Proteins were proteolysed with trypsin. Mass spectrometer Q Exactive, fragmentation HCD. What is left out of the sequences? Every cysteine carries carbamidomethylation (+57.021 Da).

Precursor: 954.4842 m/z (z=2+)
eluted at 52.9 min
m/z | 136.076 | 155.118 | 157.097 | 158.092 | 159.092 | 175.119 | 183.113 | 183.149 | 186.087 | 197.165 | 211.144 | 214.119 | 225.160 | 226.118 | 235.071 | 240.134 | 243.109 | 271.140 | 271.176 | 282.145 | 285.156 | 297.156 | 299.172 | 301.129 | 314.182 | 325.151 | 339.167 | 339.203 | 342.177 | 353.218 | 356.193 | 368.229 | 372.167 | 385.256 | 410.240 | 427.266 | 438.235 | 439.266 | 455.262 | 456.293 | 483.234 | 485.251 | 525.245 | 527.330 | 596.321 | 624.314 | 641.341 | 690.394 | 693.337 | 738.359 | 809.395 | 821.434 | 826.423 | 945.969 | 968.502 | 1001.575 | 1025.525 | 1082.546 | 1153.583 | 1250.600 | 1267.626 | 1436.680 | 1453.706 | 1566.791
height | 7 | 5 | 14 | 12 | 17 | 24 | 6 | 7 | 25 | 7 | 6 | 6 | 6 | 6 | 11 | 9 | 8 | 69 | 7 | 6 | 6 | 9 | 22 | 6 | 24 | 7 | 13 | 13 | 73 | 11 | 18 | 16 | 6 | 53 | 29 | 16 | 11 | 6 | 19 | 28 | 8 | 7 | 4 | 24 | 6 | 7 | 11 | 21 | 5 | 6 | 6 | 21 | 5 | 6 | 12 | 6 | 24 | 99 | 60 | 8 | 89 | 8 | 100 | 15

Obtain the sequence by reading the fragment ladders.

The precursor is at m/z 954.4842, its charge is 2+, and its neutral mass is 1906.954 Da.

Stepping through the y ions from the C-terminus, beginning from water plus a proton (19.018):
y1 175.119: +156.101 = R
y3 385.256: +210.137 = possibly L/I + P
y4 456.293: +71.037 = A
y5 527.330: +71.037 = A
y6 690.394: +163.064 = Y
y7 821.434: +131.040 = M
y8 968.502: +147.068 = F
y9 1025.525: +57.023 = G
y10 1082.546: +57.021 = G
y11 1153.583: +71.037 = A
y12 1267.626: +114.043 = N
y13 1453.706: +186.080 = W
y14 1566.791: +113.085 = L/I
Gap from the last y ion to MH+: 341.17 = a stretch of undetermined residues

With a proton (1.007) as the starting point, the b ladder from the N-terminus reads:
b ion 157.097: +156.090 = possibly R, or G + V
b ion 271.140: +114.043 = N
b ion 342.177: +71.037 = A
b ion 455.262: +113.085 = L/I
b ion 641.341: +186.079 = W
b ion 826.423: +185.082 = possibly A + N, or G + Q

Partial sequence: [gap 156.090]NALWNAGGFMYAA[gap 210.137]R. L is written for L/I.

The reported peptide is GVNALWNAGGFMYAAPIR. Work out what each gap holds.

156.090: GV, 156.090 by calculation
210.137: PI, 210.137 by calculation
Total: 1906.951 Da calculated, 1906.954 Da from the precursor.

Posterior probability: 99%
Peak identities:
m/z 1453.71: y13
m/z 1082.55: y10
m/z 1267.63: y12
m/z 342.18: b4
m/z 271.14: b3
m/z 1153.58: y11
m/z 385.26: y3
m/z 456.29: y4
m/z 186.09: int NA
m/z 314.18: a4
m/z 175.12: y1
m/z 1025.53: y9
m/z 527.33: y5
m/z 299.17: int NAL
m/z 821.43: y7
m/z 690.39: y6
m/z 455.26: b5
m/z 159.09: W immonium
m/z 368.23: y3-17
m/z 427.27: a5
m/z 1566.79: y14
m/z 157.10: b2
m/z 158.09: y1-17
m/z 968.50: y8
m/z 438.24: b5-17
m/z 641.34: b6
m/z 353.22: int AAPI
m/z 240.13: int AAP
m/z 1436.68: y13-17
m/z 1250.60: y12-17
m/z 243.11: int NAG
m/z 136.08: Y immonium
m/z 271.18: y2-17
m/z 485.25: int NALW
m/z 183.15: int PI-28
m/z 624.31: b6-17
m/z 325.15: b4-17
m/z 945.97: parent-17(2+)
m/z 211.14: int PI
m/z 809.40: b8-17
m/z 738.36: b7-17
m/z 301.13: int WN
m/z 439.27: y4-17
m/z 285.16: int VNA
m/z 372.17: int WNA
m/z 214.12: int VN
m/z 826.42: b8